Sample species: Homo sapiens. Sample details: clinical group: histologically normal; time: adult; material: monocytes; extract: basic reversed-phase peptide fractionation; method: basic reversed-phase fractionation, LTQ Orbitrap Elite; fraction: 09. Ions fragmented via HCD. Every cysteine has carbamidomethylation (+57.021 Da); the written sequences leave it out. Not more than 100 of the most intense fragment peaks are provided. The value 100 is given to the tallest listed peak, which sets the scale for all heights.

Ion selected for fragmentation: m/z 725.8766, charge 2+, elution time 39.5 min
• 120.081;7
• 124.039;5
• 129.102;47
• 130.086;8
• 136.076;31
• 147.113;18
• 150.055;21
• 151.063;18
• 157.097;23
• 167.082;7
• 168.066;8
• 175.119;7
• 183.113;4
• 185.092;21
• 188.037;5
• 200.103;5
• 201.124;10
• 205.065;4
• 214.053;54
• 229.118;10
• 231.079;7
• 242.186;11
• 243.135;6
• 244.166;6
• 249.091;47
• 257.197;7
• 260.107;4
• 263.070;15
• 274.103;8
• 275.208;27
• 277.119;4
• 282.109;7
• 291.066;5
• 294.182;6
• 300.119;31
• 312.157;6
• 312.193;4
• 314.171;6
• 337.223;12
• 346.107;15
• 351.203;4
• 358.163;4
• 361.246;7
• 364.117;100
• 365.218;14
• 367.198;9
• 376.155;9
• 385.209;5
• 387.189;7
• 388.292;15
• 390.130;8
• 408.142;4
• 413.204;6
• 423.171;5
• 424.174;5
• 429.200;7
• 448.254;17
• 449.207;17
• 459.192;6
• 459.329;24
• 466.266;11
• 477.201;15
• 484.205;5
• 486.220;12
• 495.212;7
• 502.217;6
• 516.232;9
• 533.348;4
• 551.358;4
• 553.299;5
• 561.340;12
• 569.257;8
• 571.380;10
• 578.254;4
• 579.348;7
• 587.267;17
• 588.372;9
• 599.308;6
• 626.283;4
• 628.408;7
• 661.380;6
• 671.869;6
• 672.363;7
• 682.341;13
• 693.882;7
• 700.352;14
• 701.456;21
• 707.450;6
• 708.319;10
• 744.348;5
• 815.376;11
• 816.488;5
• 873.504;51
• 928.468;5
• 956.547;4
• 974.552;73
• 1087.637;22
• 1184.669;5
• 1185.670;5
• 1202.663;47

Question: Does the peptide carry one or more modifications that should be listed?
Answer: Reportable modification: yes; oxidation on M2.

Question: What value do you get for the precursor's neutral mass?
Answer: The expression (m/z − 1.00728) × 2 evaluates to 1449.739 Da.

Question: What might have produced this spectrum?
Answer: TM(+15.99)DLTGDLEALKK - firm

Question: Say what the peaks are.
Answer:
129.102,y1-H2O
130.086,y1-NH3
147.113,y1
185.092,b2-CH4SO
201.124,internal-DL-CO
229.118,internal-DL
231.079,b2-H2O
242.186,internal-LK
243.135,internal-LE
249.091,b2
257.197,y2-H2O
263.070,internal-M(+15.99)D
274.103,internal-TGD
275.208,y2
300.119,b3-CH4SO
314.171,internal-LEA
346.107,b3-H2O
358.163,internal-DLE
364.117,b3
376.155,internal-M(+15.99)DL
387.189,internal-DLTG
388.292,y3
413.204,b4-CH4SO
429.200,internal-DLEA
449.207,a4
459.192,b4-H2O
459.329,y4
477.201,b4
578.254,b5
588.372,y5
693.882,prec-CH4SO^2
701.456,y6
816.488,y7
873.504,y8
956.547,y9-H2O
974.552,y9
1087.637,y10
1202.663,y11

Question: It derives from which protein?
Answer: Rho GDP-dissociation inhibitor 2 (ARHGDIB, P52566), residues 84 to 96.

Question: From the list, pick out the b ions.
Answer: b2, b3, b4 and b5.

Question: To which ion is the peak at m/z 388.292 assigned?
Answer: m/z 388.292 is due to y3, that is, the last 3 residues (LKK), charge 1+.

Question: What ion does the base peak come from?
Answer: The peak at m/z 364.117 is b3: the first 3 residues (TMD), charge 1+.